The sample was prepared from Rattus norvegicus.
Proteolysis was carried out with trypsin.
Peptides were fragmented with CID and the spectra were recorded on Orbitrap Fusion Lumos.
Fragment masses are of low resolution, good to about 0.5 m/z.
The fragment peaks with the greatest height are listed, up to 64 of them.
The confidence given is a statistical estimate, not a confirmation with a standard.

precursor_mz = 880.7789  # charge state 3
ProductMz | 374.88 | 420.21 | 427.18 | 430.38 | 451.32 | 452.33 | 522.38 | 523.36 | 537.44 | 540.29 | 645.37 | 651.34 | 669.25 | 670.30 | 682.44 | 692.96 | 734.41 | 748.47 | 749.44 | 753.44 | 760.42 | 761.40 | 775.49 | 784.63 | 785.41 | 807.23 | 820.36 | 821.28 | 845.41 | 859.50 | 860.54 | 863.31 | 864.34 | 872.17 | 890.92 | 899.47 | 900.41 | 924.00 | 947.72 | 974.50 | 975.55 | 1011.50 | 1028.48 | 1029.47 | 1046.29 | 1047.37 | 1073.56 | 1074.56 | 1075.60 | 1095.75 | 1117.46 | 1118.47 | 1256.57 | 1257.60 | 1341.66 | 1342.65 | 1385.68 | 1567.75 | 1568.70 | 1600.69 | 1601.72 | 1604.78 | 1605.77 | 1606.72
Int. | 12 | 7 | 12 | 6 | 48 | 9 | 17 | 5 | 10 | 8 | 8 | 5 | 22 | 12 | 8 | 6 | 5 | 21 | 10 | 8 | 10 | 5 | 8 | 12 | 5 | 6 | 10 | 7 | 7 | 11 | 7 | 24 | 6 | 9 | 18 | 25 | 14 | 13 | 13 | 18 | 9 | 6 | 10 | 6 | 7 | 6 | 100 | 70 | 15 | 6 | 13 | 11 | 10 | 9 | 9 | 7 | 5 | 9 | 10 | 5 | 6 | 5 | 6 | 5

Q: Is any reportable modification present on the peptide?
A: Yes, report a TMTpro tag on the N-terminus, trioxidation on C15 and a TMTpro tag on K19.

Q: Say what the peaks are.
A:
| m/z | ion |
|---|---|
| 451.32 | y1 |
| 522.38 | y2 |
| 651.34 | y3 |
| 748.47 | y4 |
| 374.88 | y4++ |
| 899.47 | y5 |
| 1028.48 | y6 |
| 1256.57 | y8 |
| 1567.75 | y11 |
| 784.63 | y11++ |
| 645.37 | b4 |
| 760.42 | b5 |
| 859.50 | b6 |
| 974.50 | b7 |
| 1073.56 | b8 |
| 537.44 | b8++ |
| 692.96 | b11++ |
| 1095.75 | b18++ |
| 1011.50 | y6-NH3 |
| 775.49 | y11-H2O++ |
| 452.33 | y1 iso1 |
| 523.36 | y2 iso1 |
| 749.44 | y4 iso1 |
| 761.40 | b5 iso1 |
| 860.54 | b6 iso1 |
| 900.41 | y5 iso1 |
| 975.55 | b7 iso1 |
| 1029.47 | y6 iso1 |
| 1074.56 | b8 iso1 |
| 1257.60 | y8 iso1 |
| 1568.70 | y11 iso1 |

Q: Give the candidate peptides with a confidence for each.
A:
  [+304.2071]-GPSVDVDVPDVDLEC[+47.9847]PEAK[+304.2071]: highly likely

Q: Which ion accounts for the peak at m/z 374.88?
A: The m/z 374.88 peak is y4++, meaning the last 4 residues (PEAK), charge 2+.

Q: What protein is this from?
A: AHNAK nucleoprotein (Ahnak, A0ABK0LFP9), residues 2028 to 2046.

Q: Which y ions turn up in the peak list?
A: y1, y2, y3, y4, y5, y6, y8 and y11.